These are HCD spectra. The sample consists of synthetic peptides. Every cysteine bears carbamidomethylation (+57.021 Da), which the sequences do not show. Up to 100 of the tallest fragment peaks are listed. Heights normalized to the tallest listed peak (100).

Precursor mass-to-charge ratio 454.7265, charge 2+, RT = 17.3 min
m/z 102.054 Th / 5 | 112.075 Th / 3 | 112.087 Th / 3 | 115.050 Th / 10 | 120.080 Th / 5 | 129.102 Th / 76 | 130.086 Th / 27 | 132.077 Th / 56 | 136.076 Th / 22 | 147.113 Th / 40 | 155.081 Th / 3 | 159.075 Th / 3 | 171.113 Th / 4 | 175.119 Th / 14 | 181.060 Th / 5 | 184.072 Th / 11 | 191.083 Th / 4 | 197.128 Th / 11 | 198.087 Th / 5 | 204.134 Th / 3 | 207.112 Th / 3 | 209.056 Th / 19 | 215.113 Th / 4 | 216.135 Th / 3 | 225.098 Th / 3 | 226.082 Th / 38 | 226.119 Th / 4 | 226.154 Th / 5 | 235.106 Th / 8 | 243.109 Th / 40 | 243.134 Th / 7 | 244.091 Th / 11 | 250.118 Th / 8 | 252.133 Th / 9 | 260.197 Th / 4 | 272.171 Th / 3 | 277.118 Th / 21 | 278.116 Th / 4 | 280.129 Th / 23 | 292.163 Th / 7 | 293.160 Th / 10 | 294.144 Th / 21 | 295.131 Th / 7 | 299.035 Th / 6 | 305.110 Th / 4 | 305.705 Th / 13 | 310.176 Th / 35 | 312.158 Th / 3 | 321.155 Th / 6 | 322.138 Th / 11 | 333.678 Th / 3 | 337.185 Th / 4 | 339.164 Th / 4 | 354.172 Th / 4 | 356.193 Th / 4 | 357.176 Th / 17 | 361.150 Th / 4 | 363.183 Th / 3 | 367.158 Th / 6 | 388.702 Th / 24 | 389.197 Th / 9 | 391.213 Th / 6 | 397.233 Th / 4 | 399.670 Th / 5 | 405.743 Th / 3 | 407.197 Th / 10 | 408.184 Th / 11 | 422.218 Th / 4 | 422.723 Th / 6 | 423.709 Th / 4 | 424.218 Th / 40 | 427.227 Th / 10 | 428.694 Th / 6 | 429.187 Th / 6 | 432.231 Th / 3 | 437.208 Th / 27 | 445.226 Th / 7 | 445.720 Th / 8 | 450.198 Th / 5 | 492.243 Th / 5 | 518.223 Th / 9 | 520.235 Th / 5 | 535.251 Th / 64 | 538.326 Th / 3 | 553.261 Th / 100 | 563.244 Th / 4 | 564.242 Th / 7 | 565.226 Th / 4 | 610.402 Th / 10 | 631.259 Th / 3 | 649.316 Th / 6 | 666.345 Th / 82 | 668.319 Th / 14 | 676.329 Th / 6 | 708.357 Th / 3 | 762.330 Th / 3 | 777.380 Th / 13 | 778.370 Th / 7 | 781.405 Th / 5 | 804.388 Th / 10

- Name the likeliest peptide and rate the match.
    NQIENYK [confident, 99%]

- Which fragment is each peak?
  102.054 imm E
129.102 y(1)-H2O
130.086 y(1)-NH3
136.076 imm Y
147.113 y(1)
215.113 a(2)
225.098 b(2)-H2O
226.082 b(2)-NH3
243.109 b(2)
243.134 int. IE
244.091 int. EN
292.163 y(2)-H2O
310.176 y(2)
333.678 y(5) 2+
339.164 b(3)-NH3
356.193 b(3)
357.176 int. IEN
388.702 y(6)-H2O 2+
389.197 y(6)-NH3 2+
407.197 y(3)-NH3
424.218 y(3)
445.720 prec-H2O 2+
535.251 y(4)-H2O
553.261 y(4)
649.316 y(5)-NH3
666.345 y(5)
777.380 y(6)-NH3

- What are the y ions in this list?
  y1, y2, y3, y4 and y5.

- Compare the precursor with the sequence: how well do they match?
  The calculated m/z equals 454.7272; accordingly, the error equals -1.6 ppm.